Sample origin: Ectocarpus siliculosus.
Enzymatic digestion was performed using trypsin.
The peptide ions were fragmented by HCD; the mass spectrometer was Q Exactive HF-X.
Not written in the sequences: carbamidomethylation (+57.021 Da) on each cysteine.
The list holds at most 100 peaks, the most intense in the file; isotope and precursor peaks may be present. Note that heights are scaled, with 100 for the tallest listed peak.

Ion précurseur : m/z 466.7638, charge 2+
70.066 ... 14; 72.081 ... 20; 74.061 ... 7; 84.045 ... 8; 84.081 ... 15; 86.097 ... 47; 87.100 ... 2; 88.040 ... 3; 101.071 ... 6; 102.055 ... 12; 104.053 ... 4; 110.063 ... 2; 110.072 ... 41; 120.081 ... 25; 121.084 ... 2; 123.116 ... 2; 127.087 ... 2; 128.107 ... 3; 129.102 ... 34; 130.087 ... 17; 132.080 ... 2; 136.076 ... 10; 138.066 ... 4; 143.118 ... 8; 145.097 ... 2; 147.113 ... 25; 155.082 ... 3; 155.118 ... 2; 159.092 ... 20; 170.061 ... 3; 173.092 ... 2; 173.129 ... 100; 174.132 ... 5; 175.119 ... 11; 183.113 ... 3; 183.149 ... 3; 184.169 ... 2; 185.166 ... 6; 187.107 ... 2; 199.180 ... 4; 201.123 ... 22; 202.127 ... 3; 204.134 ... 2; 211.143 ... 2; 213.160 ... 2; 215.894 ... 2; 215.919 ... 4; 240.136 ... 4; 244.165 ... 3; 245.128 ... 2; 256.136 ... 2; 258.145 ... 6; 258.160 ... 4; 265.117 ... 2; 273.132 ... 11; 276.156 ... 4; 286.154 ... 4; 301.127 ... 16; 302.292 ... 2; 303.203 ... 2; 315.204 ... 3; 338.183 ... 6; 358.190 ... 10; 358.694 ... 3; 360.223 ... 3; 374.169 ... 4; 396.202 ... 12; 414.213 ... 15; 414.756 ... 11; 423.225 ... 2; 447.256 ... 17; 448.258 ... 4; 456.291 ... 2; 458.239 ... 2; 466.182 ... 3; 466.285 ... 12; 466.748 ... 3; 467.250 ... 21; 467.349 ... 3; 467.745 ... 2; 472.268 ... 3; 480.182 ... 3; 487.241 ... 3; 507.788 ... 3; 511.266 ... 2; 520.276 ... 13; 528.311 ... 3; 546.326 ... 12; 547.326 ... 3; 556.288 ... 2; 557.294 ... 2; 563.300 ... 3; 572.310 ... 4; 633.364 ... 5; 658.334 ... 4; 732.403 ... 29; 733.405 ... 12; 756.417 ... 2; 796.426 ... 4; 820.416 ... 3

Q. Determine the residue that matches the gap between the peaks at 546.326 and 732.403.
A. Delta = 186.077; match: tryptophan (W) (residue mass 186.079).

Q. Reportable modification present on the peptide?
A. The answer is no.

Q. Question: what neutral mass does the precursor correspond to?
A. 931.513 Da, obtained as 2 × (m/z − 1.00728).

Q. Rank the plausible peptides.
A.
- TVWVSGGVK, probability 99%

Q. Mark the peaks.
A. y1 = 147.11, y3 = 303.20, y4 = 360.22, y5 = 447.26, y6 = 546.33, y7 = 732.40, b2 = 201.12, y1-H2O = 129.10, y1-NH3 = 130.09, y6-H2O = 528.31, y7-NH3++ = 358.19, b2-H2O = 183.11, a1 = 74.06, a2 = 173.13, immonium V = 72.08, immonium K-NH3 = 84.08, immonium W = 159.09, a2 isotope = 174.13, b2 isotope = 202.13, y7-NH3++ isotope = 358.69, y5 isotope = 448.26, y6 isotope = 547.33, y7 isotope = 733.41
Another precursor seems to contribute: HYLPFEK/2 at m/z 467.25, with y2 = 276.16, b2 = 301.13, b3 = 414.21, y3 = 423.23, b4 = 511.27, y4 = 520.28, y5 = 633.36, b5 = 658.33, y6 = 796.43